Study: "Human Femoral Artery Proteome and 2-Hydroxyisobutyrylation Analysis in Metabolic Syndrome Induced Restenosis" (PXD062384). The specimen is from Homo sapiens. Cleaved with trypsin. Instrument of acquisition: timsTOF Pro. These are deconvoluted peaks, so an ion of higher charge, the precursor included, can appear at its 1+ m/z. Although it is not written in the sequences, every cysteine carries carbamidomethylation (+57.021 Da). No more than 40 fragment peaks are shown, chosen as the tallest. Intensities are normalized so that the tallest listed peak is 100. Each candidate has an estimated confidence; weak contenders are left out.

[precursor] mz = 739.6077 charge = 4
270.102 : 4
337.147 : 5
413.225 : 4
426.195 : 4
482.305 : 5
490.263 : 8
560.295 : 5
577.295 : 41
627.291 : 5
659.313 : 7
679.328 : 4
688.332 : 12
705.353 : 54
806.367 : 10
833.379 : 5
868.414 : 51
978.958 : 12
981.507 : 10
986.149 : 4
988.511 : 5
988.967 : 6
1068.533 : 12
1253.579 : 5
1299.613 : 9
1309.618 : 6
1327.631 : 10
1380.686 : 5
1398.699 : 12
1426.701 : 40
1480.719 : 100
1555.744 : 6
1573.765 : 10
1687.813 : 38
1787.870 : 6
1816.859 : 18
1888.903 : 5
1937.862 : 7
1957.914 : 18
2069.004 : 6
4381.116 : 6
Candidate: KPLDYVQDHSSGVFNEASLYQSSIDR, 0.90
Mods: none
Calculated monoisotopic mass: 2954.4046 Da
Share of listed intensity explained: 61%
Neutral mass: 2954.402 Da
Order taken from the database: K1-G12, S23-R26
Annotation:
705.353 → y6+
868.414 → y7+
577.295 → y5+
1426.701 → b13+
1687.813 → b15+
1816.859 → b16+
1398.699 → a13+
1068.533 → y9+
978.958 → b18-H2O++
688.332 → y6-NH3+
1573.765 → b14+
1327.631 → b12+
981.507 → y8+
490.263 → y4+
1555.744 → b14-H2O+
1309.618 → b12-H2O+
627.291 → b11-NH3++
1253.579 → b11-NH3+
426.195 → y7-NH3++